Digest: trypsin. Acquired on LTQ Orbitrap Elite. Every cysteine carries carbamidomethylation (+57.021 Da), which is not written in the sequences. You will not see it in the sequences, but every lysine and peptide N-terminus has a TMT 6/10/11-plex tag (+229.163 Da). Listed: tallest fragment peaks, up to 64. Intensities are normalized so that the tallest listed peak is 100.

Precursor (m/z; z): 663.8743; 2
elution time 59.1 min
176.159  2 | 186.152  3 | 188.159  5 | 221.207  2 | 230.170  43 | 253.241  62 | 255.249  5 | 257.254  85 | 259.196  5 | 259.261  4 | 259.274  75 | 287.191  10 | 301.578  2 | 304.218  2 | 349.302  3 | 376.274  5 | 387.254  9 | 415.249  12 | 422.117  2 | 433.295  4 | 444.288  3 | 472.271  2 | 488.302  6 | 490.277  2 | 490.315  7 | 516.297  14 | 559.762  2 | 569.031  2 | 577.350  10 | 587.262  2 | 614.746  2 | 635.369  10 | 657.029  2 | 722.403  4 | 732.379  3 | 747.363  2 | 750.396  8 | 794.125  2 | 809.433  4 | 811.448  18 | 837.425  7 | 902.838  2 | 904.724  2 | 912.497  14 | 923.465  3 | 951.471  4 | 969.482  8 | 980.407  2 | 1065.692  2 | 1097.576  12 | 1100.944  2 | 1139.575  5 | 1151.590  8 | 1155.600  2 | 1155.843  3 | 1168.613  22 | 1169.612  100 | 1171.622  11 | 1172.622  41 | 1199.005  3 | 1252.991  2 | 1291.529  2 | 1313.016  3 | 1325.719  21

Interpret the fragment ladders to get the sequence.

Precursor record: m/z 663.8743 | charge 2+ | neutral mass 1325.734 Da.

In the y series, reading runs from the C-terminus and begins at water plus a proton (19.018):
y1 376.274: +357.256 = K(+229.16)
y2 433.295: +57.021 = G
y3 490.315: +57.020 = G
y4 577.350: +87.035 = S
y6 811.448: +234.098 = possibly A + Y, or F + S, or H + P
y7 912.497: +101.049 = T
From the last y ion up to MH+: 414.24 = possibly A + N, or G + Q, after taking off the terminal +229.16

b series | from N-terminus | start H+ (1.007):
b1 287.191: +286.184 = G with the terminal +229.16
b2 415.249: +128.058 = Q
b3 516.297: +101.048 = T
b5 750.396: +234.099 = possibly A + Y, or F + S, or H + P
b6 837.425: +87.029 = S
b? 951.471: +114.046 = maybe N, or G + G
Subtract the last b ion from the whole peptide (MH+, less water): 357.26 = K(+229.16)

The steps fix GQT[234.099 Da]SGGK, where a mass stands for residues that they leave open.

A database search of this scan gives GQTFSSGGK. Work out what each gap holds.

The gap of 234.099 is FS, calculated 234.100.
The whole peptide comes to 1325.735 Da, against 1325.734 measured.

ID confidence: 0.99
Peak labels:
cleaved tag	230.170
a1+	259.196
b1+	287.191
y1+	376.274
a2+	387.254
b2+	415.249
y2+	433.295
a3+	488.302
y3+	490.315
b3+	516.297
y4+	577.350
a5+	722.403
b5-H2O+	732.379
b5+	750.396
a6+	809.433
y6+	811.448
b6+	837.425
y7+	912.497
b8+	951.471